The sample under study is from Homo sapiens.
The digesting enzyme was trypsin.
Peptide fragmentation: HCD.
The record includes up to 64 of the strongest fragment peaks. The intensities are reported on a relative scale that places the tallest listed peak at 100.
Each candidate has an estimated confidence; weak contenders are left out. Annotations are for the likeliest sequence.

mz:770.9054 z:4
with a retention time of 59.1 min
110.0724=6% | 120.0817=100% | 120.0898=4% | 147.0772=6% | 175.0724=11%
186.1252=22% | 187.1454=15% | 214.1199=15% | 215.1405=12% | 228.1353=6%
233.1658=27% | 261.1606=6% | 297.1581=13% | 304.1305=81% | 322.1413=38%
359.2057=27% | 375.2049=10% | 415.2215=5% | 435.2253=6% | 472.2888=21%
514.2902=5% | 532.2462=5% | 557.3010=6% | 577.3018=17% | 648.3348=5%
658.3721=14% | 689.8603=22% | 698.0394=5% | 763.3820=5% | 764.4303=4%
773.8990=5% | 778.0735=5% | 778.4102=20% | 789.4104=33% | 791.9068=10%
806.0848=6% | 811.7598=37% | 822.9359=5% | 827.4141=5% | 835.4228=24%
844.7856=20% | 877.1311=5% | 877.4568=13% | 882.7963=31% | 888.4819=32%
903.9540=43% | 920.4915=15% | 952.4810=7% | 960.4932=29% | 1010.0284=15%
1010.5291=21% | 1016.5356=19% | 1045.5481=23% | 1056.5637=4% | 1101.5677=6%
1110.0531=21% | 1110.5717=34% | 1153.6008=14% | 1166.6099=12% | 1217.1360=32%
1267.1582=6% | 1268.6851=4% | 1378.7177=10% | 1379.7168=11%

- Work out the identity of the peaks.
  359.21 (y3+) | 472.29 (y4+) | 658.37 (y5+) | 789.41 (y6+) | 888.48 (y7+) | 1016.54 (y8+) | 1153.60 (y9+) | 577.30 (y9++) | 1378.72 (y11+) | 689.86 (y11++) | 791.91 (y13++) | 835.42 (y14++) | 903.95 (y15++) | 960.49 (y16++) | 1010.03 (y17++) | 1045.55 (y18++) | 1166.61 (y20++) | 778.07 (y20+++) | 1217.14 (y21++) | 811.76 (y21+++) | 844.79 (y22+++) | 882.80 (y23+++) | 920.49 (y24+++) | 175.07 (b2+) | 322.14 (b3+) | 435.23 (b4+) | 648.33 (b6+) | 778.41 (b15++) | 228.14 (y4-NH3++) | 1101.57 (y19-NH3++) | 304.13 (b3-H2O+) | 532.25 (b5-NH3+) | 147.08 (a2+) | 186.13 (NV-CO internal) | 187.15 (TL-CO internal) | 214.12 (NV internal) | 215.14 (TL internal) | 233.17 (FI-CO internal) | 261.16 (FI internal) | 375.20 (FIN internal) | 415.22 (TLEA internal) | 110.07 (immonium H) | 120.08 (immonium F) | 1010.53 (y17++ isotope) | 1379.72 (y11+ isotope)

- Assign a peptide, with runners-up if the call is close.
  {"SSFINVTLEAVLHSGFPQHQVMWLPSR": "confident, 99%"}

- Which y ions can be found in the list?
  y3, y4, y5, y6, y7, y8, y9, y11, y13, y14, y15, y16, y17, y18, y20, y21, y22, y23 and y24.

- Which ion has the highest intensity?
  m/z 120.0817 is identified as immonium F, representing the immonium ion of phenylalanine.